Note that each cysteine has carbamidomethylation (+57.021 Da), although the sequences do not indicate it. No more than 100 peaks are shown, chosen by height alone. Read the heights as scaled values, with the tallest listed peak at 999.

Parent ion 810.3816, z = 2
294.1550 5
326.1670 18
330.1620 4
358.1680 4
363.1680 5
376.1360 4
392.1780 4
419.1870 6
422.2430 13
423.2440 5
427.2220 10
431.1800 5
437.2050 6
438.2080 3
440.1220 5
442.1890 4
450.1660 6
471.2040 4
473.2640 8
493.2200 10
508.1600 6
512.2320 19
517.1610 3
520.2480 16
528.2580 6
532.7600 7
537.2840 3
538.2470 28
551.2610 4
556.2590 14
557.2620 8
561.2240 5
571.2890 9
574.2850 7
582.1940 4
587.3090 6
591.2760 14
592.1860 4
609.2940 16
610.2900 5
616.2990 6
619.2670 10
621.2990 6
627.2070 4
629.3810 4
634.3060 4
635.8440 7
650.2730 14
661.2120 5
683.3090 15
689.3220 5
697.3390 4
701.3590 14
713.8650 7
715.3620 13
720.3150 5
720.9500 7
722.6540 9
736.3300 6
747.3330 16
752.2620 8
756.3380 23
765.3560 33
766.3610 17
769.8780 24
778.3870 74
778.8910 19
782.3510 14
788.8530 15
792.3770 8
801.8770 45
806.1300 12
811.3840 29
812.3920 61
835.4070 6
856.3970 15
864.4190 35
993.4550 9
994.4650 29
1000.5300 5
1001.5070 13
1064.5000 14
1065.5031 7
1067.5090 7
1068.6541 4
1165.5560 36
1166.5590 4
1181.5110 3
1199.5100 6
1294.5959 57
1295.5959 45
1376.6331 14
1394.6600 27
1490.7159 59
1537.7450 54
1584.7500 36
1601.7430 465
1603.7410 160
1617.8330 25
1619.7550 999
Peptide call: EPVETAEVNNDKM[+15.9949]K
Match confidence: 0.99
Next best: nothing close
Mods: oxidation on M13
Elemental formula: C66H110N18O27S
Mass error: -1.4 ppm
Bonds covered: 9 of 13
Protein's organism: Mus musculus
Measured neutral mass: 1618.749 Da
Order not shown by the fragments: N9-D11, K12-K14
Interpreted peaks:
* 326.17 = b3
* 422.24 = y3
* 423.24 = y3 13C
* 437.21 = b4-H2O
* 438.21 = b4-H2O 13C
* 520.25 = y4-NH3
* 532.76 = y9^2
* 538.25 = b5-H2O
* 556.26 = b5
* 557.26 = b5 13C
* 587.31 = y5-CH4SO
* 609.29 = b6-H2O
* 697.34 = y12^2
* 701.36 = y6-CH4SO
* 747.33 = y6-H2O
* 756.34 = b7
* 765.36 = y6
* 766.36 = y6 13C
* 778.39 = p-CH4SO^2
* 778.89 = p-CH4SO^2 13C
* 801.88 = p-NH3^2
* 864.42 = y7
* 993.46 = y8
* 1064.50 = y9
* 1065.50 = y9 13C
* 1165.56 = y10
* 1166.56 = y10 13C
* 1294.60 = y11
* 1295.60 = y11 13C
* 1376.63 = y12-NH3
* 1490.72 = y13
* 1619.76 = p

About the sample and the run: Sampled organism(s): Mus musculus. Conditions of this sample: extract: BONCAT-labelled protein enrichment (DBCO beads). The peptides come from proteins digested with trypsin. Which instrument? timsTOF Pro.